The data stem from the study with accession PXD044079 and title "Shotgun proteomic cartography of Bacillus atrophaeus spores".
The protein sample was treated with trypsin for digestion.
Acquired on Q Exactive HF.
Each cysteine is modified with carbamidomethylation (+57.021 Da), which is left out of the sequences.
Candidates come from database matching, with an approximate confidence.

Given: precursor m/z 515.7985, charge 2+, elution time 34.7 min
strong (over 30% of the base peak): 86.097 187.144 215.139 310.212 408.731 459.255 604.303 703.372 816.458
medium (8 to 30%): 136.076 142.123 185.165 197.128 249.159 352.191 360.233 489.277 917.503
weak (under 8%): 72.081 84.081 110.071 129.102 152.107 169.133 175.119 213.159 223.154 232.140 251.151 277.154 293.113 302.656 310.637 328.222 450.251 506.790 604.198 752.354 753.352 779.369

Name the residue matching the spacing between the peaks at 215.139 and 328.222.
Difference 113.083, in line with leucine or isoleucine (L/I) (residue mass 113.084).

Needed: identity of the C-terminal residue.
R, that is, arginine.

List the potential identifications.
ITLVDEKGR
Confidence: firm

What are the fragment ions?
Imm-V = 72.081, Imm-K-NH3 = 84.081, Imm-L/I = 86.097, y1 = 175.119, int. LV-CO = 185.165, a2 = 187.144, b2-H2O = 197.128, int. LV = 213.159, b2 = 215.139, y2 = 232.140, y5++ = 302.656, b3-H2O = 310.212, b3 = 328.222, y6++ = 352.191, y3 = 360.233, y7++ = 408.731, y8-H2O++ = 450.251, y8++ = 459.255, y4 = 489.277, prec-H2O++ = 506.790, y5 = 604.303, y6 = 703.372, y7 = 816.458, y8 = 917.503

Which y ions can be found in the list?
y1, y2, y3, y4, y5, y6, y7 and y8.

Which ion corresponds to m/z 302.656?
The m/z 302.656 peak is y5++, meaning the last 5 residues (DEKGR), charge 2+.